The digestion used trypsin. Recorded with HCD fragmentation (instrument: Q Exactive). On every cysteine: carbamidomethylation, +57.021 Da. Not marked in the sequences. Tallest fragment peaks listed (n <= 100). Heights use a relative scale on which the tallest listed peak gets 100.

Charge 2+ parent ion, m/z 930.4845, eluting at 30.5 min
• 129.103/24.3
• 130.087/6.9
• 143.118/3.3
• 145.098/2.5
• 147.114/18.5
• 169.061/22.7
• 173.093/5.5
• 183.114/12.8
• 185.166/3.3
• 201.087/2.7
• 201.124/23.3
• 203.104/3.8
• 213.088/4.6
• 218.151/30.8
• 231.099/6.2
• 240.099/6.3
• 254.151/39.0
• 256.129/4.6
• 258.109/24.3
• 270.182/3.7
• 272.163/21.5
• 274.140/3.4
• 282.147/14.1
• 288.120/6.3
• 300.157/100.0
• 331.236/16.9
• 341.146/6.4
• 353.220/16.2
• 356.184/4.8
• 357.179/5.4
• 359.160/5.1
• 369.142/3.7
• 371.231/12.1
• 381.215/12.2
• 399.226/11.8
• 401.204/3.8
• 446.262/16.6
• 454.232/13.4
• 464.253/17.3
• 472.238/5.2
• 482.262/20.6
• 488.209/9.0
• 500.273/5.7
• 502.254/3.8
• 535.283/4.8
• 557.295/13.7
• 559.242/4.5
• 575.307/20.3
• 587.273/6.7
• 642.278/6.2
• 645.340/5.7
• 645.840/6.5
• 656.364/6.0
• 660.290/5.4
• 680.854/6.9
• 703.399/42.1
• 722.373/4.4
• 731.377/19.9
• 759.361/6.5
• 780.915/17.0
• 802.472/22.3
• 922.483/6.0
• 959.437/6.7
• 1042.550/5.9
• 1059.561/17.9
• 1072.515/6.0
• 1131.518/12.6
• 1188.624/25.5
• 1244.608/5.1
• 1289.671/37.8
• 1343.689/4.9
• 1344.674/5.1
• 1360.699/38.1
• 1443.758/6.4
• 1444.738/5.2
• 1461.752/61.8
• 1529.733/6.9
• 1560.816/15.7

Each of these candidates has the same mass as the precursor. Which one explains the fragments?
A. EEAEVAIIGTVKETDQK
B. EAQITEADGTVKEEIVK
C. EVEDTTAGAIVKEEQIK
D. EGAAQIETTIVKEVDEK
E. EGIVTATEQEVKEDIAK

(E)

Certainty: confident
Fragment ions:
129.10	y1-H2O
130.09	y1-NH3
145.10	int. TA-CO
147.11	y1
169.06	b2-H2O
173.09	int. TA
201.12	y2-NH3
203.10	int. TE-CO
213.09	int. TE-H2O
218.15	y2
231.10	int. TE
240.10	int. EQ-H2O
256.13	int. TAT-H2O
258.11	int. EQ
270.18	int. GIV
272.16	a3
274.14	int. TAT
282.15	b3-H2O
300.16	b3
331.24	y3
341.15	int. TEQ-H2O
357.18	int. QEV
359.16	int. TEQ
371.23	a4
381.22	b4-H2O
399.23	b4
446.26	y4
482.26	b5-H2O
500.27	b5
557.30	y5-H2O
575.31	y5
645.34	y11++
645.84	y11++ 13C
680.85	y12++
703.40	y6
722.37	y13-H2O++
731.38	y13++
780.92	y14++
802.47	y7
1042.55	y9-NH3
1059.56	y9
1188.62	y10
1289.67	y11
1343.69	y12-NH3
1360.70	y12
1443.76	y13-H2O
1444.74	y13-NH3
1461.75	y13
1529.73	b14
1560.82	y14